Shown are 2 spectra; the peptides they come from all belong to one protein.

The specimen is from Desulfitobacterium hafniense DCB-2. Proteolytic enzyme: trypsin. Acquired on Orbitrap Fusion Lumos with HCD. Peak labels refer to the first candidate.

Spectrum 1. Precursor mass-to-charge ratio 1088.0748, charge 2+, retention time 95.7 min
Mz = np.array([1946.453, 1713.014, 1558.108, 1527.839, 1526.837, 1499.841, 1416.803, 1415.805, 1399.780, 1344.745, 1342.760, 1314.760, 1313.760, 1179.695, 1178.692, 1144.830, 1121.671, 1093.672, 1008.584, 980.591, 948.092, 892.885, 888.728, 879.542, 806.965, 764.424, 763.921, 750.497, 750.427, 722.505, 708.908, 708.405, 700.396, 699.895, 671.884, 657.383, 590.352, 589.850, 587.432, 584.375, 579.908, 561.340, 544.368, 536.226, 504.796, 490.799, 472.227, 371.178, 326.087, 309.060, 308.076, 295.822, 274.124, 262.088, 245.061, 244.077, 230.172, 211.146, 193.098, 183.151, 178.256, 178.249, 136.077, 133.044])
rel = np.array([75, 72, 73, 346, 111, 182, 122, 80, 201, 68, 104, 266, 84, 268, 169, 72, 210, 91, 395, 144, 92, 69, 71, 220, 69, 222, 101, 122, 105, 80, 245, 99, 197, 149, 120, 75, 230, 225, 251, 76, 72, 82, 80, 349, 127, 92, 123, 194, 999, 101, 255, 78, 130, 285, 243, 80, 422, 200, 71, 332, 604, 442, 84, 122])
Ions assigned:
y2	326.09
y4	536.23
b1	587.43
b2	750.50
b3	879.54
b4	1008.58
b5	1121.67
b6	1178.69
b8++	699.90
b9	1526.84
b9++	763.92
y2-CH4SO	262.09
y2-H2O	308.08
y4-CH4SO	472.23
a2	722.51
a4	980.59
a5	1093.67
PIC[Carbamidomethyl] internal	371.18
imm C(cam)	133.04
imm Y	136.08
whole tag	230.17
b8++ isotope	700.40
Peptide: [TMT6plex]-K[TMT6plex]YEELGYGQLPIC[Carbamidomethyl]M[Oxidation] - 0.99

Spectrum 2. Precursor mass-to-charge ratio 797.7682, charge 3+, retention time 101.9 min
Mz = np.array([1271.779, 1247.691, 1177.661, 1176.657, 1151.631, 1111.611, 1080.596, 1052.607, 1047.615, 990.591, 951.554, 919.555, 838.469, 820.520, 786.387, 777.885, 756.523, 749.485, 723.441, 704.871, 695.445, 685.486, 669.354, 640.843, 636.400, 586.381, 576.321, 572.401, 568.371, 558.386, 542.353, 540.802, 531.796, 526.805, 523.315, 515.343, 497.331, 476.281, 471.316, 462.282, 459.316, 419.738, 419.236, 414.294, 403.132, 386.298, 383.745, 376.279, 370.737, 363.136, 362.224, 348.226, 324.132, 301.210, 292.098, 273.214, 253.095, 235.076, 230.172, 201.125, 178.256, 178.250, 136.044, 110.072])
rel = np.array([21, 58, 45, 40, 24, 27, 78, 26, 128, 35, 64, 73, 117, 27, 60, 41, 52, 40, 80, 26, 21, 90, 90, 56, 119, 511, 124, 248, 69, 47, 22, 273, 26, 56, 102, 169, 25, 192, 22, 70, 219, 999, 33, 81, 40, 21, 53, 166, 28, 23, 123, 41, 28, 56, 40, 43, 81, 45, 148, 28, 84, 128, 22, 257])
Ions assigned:
y1	376.28
y2	523.32
y3	636.40
y4	749.49
y5	820.52
y8	1111.61
b1	301.21
b2	414.29
b3	515.34
b4	586.38
b5	723.44
b5++	362.22
b6	838.47
b6++	419.74
b7	951.55
b7++	476.28
b8	1080.60
b8++	540.80
b9	1151.63
b9++	576.32
b10++	640.84
b11++	669.35
b12++	704.87
b13++	786.39
y2-CH4SO	459.32
y3-CH4SO	572.40
y4-CH4SO	685.49
y5-CH4SO	756.52
y6-CH4SO	919.56
y7-CH4SO	990.59
y8-CH4SO	1047.62
y9-CH4SO	1176.66
y10-CH4SO	1247.69
b3-H2O	497.33
b4-H2O	568.37
b8-H2O++	531.80
a1	273.21
a2	386.30
a4	558.39
a5	695.45
a8	1052.61
AM[Dioxidation] internal	235.08
HD internal	253.10
GAM[Dioxidation] internal	292.10
AHD internal	324.13
GAM[Dioxidation]A internal	363.14
imm H	110.07
whole tag	230.17
y9-CH4SO isotope	1177.66
Peptide: [TMT6plex]-AITAHDLEAEGAM[Dioxidation]ALLM[Oxidation]K[TMT6plex] - 0.90

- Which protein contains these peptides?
  Formate--tetrahydrofolate ligase 1 (fhs1, Q251P8).

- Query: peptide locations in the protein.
  AITAHDLEAEGAMALLMK (232-249), KYEELGYGQLPICM (473-486).

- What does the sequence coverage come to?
  Residue count: 32 covered of 556 total (6%).